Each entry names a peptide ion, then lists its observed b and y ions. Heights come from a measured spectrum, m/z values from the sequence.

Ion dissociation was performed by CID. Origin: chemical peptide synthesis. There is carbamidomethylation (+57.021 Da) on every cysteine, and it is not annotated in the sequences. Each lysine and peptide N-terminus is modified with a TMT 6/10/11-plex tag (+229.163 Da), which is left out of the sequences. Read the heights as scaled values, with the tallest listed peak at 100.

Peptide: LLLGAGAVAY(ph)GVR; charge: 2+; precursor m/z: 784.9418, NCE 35
#1 274.19 = 1 [y2]
#2 331.21 = 5 [y3]
#3 343.25 = 56 [b1]
#4 456.34 = 76 [b2]
#5 472.22 = 3 [y9++]
#6 500.73 = 1 [y10++]
#7 557.28 = 7 [y11++]
#8 569.42 = 65 [b3]
#9 574.24 = 11 [y4]
#10 613.82 = 1 [y12++]
#11 626.44 = 46 [b4]
#12 645.28 = 29 [y5]
#13 697.48 = 45 [b5]
#14 754.50 = 47 [b6]
#15 815.38 = 13 [y7]
#16 825.54 = 35 [b7]
#17 872.40 = 54 [y8]
#18 924.61 = 42 [b8]
#19 943.44 = 31 [y9]
#20 995.65 = 20 [b9]
#21 1000.46 = 100 [y10]
#22 1113.55 = 61 [y11]
#23 1226.63 = 46 [y12]
#24 1238.67 = 13 [b10]
#25 1295.70 = 6 [b11]
#26 1394.76 = 25 [b12]

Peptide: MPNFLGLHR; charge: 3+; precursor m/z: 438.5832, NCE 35
#1 175.12 = 3 [y1]
#2 213.13 = 1 [y3++]
#3 241.65 = 5 [y4++]
#4 298.19 = 10 [y5++]
#5 312.18 = 8 [y2]
#6 361.21 = 6 [b1]
#7 371.72 = 4 [y6++]
#8 425.26 = 8 [y3]
#9 482.28 = 100 [y4]
#10 570.32 = 6 [b8++]
#11 572.31 = 32 [b3]
#12 595.37 = 15 [y5]
#13 719.37 = 44 [b4]
#14 742.44 = 1 [y6]
#15 832.46 = 2 [b5]
#16 889.48 = 2 [b6]

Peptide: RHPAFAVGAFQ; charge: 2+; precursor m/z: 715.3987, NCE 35
#1 294.14 = 7 [y2]
#2 386.27 = 9 [b1]
#3 419.75 = 10 [b5++]
#4 422.20 = 2 [y4]
#5 455.27 = 28 [b6++]
#6 504.80 = 33 [b7++]
#7 521.27 = 4 [y5]
#8 523.33 = 10 [b2]
#9 533.31 = 31 [b8++]
#10 568.83 = 100 [b9++]
#11 592.31 = 4 [y6]
#12 620.38 = 5 [b3]
#13 642.36 = 89 [b10++]
#14 691.42 = 8 [b4]
#15 739.38 = 2 [y7]
#16 810.41 = 3 [y8]
#17 838.49 = 9 [b5]
#18 907.47 = 7 [y9]
#19 909.53 = 11 [b6]
#20 1008.59 = 11 [b7]
#21 1044.53 = 3 [y10]
#22 1065.62 = 4 [b8]
#23 1136.65 = 14 [b9]
#24 1283.72 = 6 [b10]

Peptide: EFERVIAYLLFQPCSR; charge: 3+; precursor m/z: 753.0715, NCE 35
#1 262.15 = 2 [y2]
#2 359.21 = 6 [b1]
#3 396.22 = 14 [b4++]
#4 397.68 = 2 [y6++]
#5 422.18 = 2 [y3]
#6 445.75 = 6 [b5++]
#7 454.23 = 1 [y7++]
#8 502.29 = 18 [b6++]
#9 506.28 = 3 [b2]
#10 519.23 = 46 [y4]
#11 537.81 = 14 [b7++]
#12 592.30 = 3 [y9++]
#13 619.34 = 45 [b8++]
#14 627.82 = 4 [y10++]
#15 635.32 = 12 [b3]
#16 647.29 = 22 [y5]
#17 675.88 = 71 [b9++]
#18 684.36 = 7 [y11++]
#19 732.43 = 100 [b10++]
#20 733.89 = 32 [y12++]
#21 791.42 = 5 [b4]
#22 794.36 = 40 [y6]
#23 805.96 = 37 [b11++]
#24 811.95 = 14 [y13++]
#25 869.99 = 57 [b12++]
#26 876.47 = 3 [y14++]
#27 890.49 = 5 [b5]
#28 907.45 = 27 [y7]
#29 918.52 = 2 [b13++]
#30 950.00 = 17 [y15++]
#31 998.53 = 3 [b14++]
#32 1003.58 = 4 [b6]
#33 1020.53 = 11 [y8]
#34 1042.05 = 12 [b15++]
#35 1074.61 = 3 [b7]
#36 1183.59 = 9 [y9]
#37 1237.68 = 5 [b8]
#38 1254.63 = 7 [y10]
#39 1350.76 = 8 [b9]
#40 1367.71 = 3 [y11]
#41 1463.85 = 4 [b10]
#42 1466.78 = 4 [y12]
#43 1610.91 = 2 [b11]

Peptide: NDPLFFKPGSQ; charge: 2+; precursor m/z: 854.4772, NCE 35
#1 344.21 = 10 [b1]
#2 388.18 = 4 [y4]
#3 459.24 = 100 [b2]
#4 556.29 = 1 [b3]
#5 660.89 = 57 [b7++]
#6 669.38 = 7 [b4]
#7 709.42 = 2 [b8++]
#8 737.93 = 5 [b9++]
#9 745.44 = 17 [y5]
#10 781.44 = 17 [b10++]
#11 816.45 = 13 [b5]
#12 892.51 = 10 [y6]
#13 963.51 = 11 [b6]
#14 1039.58 = 9 [y7]
#15 1152.66 = 1 [y8]
#16 1249.71 = 93 [y9]
#17 1320.77 = 9 [b7]
#18 1364.74 = 3 [y10]

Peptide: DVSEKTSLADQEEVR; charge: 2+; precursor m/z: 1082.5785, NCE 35
#1 345.20 = 13 [b1]
#2 403.23 = 8 [y3]
#3 444.27 = 6 [b2]
#4 531.30 = 5 [b3]
#5 532.27 = 5 [y4]
#6 603.34 = 2 [b7++]
#7 660.33 = 100 [y5]
#8 752.91 = 8 [y11++]
#9 775.36 = 11 [y6]
#10 817.43 = 16 [y12++]
#11 846.40 = 11 [y7]
#12 945.99 = 6 [b13++]
#13 959.48 = 16 [y8]
#14 995.52 = 25 [b14++]
#15 1017.60 = 17 [b5]
#16 1046.51 = 10 [y9]
#17 1118.65 = 3 [b6]
#18 1147.56 = 10 [y10]
#19 1205.68 = 2 [b7]
#20 1318.76 = 3 [b8]
#21 1389.80 = 10 [b9]
#22 1504.83 = 60 [b10]
#23 1633.86 = 6 [y12]
#24 1720.89 = 2 [y13]
#25 1761.93 = 3 [b12]
#26 1819.96 = 2 [y14]
#27 1890.97 = 3 [b13]
#28 1990.04 = 5 [b14]

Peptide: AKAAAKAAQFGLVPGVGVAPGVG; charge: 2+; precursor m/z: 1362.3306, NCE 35
#1 658.47 = 2 [b2]
#2 729.50 = 1 [b3]
#3 800.54 = 2 [b4]
#4 809.45 = 23 [y10]
#5 852.03 = 12 [b11++]
#6 871.58 = 2 [b5]
#7 908.52 = 32 [y11]
#8 958.11 = 100 [b13++]
#9 1035.15 = 5 [b15++]
#10 1084.68 = 20 [b16++]
#11 1113.19 = 11 [b17++]
#12 1162.72 = 25 [b18++]
#13 1198.24 = 49 [b19++]
#14 1228.83 = 4 [b6]
#15 1275.28 = 1 [b21++]
#16 1299.87 = 4 [b7]
#17 1324.81 = 9 [b22++]
#18 1370.91 = 3 [b8]
#19 1498.97 = 6 [b9]
#20 1646.04 = 5 [b10]
#21 1703.06 = 2 [b11]
#22 1816.14 = 11 [b12]
#23 1915.21 = 50 [b13]

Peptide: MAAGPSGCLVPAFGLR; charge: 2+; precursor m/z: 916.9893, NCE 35
#1 345.22 = 3 [y3]
#2 361.21 = 33 [b1]
#3 432.25 = 45 [b2]
#4 492.29 = 5 [y4]
#5 503.28 = 43 [b3]
#6 560.31 = 31 [b4]
#7 563.33 = 3 [y5]
#8 637.34 = 1 [y12++]
#9 657.36 = 1 [b5]
#10 660.38 = 100 [y6]
#11 665.85 = 1 [y13++]
#12 744.39 = 9 [b6]
#13 759.45 = 16 [y7]
#14 801.41 = 6 [b7]
#15 872.54 = 12 [y8]
#16 961.44 = 20 [b8]
#17 1032.57 = 10 [y9]
#18 1074.53 = 43 [b9]
#19 1089.59 = 19 [y10]
#20 1173.60 = 96 [b10]
#21 1176.62 = 8 [y11]
#22 1270.65 = 1 [b11]
#23 1273.67 = 58 [y12]
#24 1330.69 = 77 [y13]
#25 1341.69 = 6 [b12]
#26 1401.73 = 49 [y14]
#27 1472.77 = 45 [y15]
#28 1488.75 = 4 [b13]
#29 1545.78 = 2 [b14]
#30 1658.86 = 7 [b15]

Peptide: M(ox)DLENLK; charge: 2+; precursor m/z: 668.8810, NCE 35
#1 366.73 = 2 [y4++]
#2 376.28 = 50 [y1]
#3 377.21 = 24 [b1]
#4 489.36 = 23 [y2]
#5 492.23 = 61 [b2]
#6 603.40 = 52 [y3]
#7 605.32 = 13 [b3]
#8 732.45 = 27 [y4]
#9 734.36 = 30 [b4]
#10 845.53 = 100 [y5]
#11 848.40 = 12 [b5]
#12 960.56 = 30 [y6]
#13 961.49 = 31 [b6]

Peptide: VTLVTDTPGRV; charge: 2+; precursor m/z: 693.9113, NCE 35
#1 329.24 = 13 [b1]
#2 428.26 = 6 [y4]
#3 430.29 = 25 [b2]
#4 529.31 = 100 [y5]
#5 543.37 = 15 [b3]
#6 635.37 = 17 [b10++]
#7 642.44 = 21 [b4]
#8 644.34 = 81 [y6]
#9 743.49 = 7 [b5]
#10 745.38 = 9 [y7]
#11 844.45 = 9 [y8]
#12 858.51 = 97 [b6]
#13 957.54 = 7 [y9]
#14 959.56 = 18 [b7]
#15 1058.58 = 25 [y10]
#16 1113.64 = 1 [b9]

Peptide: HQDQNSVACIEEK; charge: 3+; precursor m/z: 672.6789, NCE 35
#1 248.15 = 3 [b2++]
#2 376.28 = 26 [y1]
#3 426.71 = 5 [b5++]
#4 454.24 = 10 [y5++]
#5 470.23 = 12 [b6++]
#6 489.76 = 5 [y6++]
#7 495.29 = 2 [b2]
#8 505.32 = 41 [y2]
#9 519.76 = 12 [b7++]
#10 539.29 = 3 [y7++]
#11 555.28 = 52 [b8++]
#12 582.81 = 3 [y8++]
#13 610.31 = 3 [b3]
#14 634.36 = 78 [y3]
#15 635.30 = 100 [b9++]
#16 691.84 = 36 [b10++]
#17 703.86 = 2 [y10++]
#18 738.37 = 2 [b4]
#19 747.45 = 26 [y4]
#20 756.36 = 66 [b11++]
#21 820.88 = 24 [b12++]
#22 852.42 = 7 [b5]
#23 907.48 = 19 [y5]
#24 939.45 = 2 [b6]
#25 978.51 = 22 [y6]
#26 1038.52 = 10 [b7]
#27 1077.58 = 2 [y7]
#28 1109.55 = 9 [b8]

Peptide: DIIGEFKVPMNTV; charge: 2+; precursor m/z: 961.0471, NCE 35
#1 333.18 = 1 [y3]
#2 345.20 = 37 [b1]
#3 458.28 = 34 [b2]
#4 561.27 = 32 [y5]
#5 571.37 = 33 [b3]
#6 628.39 = 12 [b4]
#7 631.38 = 93 [b7++]
#8 660.34 = 8 [y6]
#9 680.92 = 93 [b8++]
#10 729.44 = 17 [b9++]
#11 757.43 = 39 [b5]
#12 794.96 = 46 [b10++]
#13 851.98 = 83 [b11++]
#14 902.51 = 46 [b12++]
#15 904.50 = 22 [b6]
#16 1017.60 = 20 [y7]
#17 1164.66 = 27 [y8]
#18 1261.76 = 49 [b7]
#19 1293.71 = 6 [y9]
#20 1350.73 = 37 [y10]
#21 1360.82 = 100 [b8]
#22 1463.81 = 17 [y11]
#23 1576.90 = 9 [y12]
#24 1588.92 = 2 [b10]